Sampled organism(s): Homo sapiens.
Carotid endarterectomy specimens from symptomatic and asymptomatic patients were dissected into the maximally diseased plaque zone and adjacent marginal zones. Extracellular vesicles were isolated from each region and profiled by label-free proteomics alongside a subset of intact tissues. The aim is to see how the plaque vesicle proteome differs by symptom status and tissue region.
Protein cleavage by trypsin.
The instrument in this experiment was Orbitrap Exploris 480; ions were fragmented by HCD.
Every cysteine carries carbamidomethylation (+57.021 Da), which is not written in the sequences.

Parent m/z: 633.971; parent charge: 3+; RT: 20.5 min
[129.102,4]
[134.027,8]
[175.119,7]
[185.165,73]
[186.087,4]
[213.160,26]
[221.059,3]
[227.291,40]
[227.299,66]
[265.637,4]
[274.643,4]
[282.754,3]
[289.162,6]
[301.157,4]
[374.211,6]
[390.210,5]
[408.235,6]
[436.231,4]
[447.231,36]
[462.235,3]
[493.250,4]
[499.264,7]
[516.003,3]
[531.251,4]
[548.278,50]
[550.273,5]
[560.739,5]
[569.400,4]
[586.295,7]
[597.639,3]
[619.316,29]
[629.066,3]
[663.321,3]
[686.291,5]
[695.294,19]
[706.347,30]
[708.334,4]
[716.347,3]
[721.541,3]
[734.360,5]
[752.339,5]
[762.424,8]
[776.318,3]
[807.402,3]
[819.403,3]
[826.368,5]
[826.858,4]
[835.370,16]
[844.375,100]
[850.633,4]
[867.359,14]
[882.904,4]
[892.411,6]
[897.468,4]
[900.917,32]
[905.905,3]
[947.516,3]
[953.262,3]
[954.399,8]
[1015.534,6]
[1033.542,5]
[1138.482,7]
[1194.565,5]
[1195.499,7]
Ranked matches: no peptide assigned
Measured neutral mass: 1898.891 Da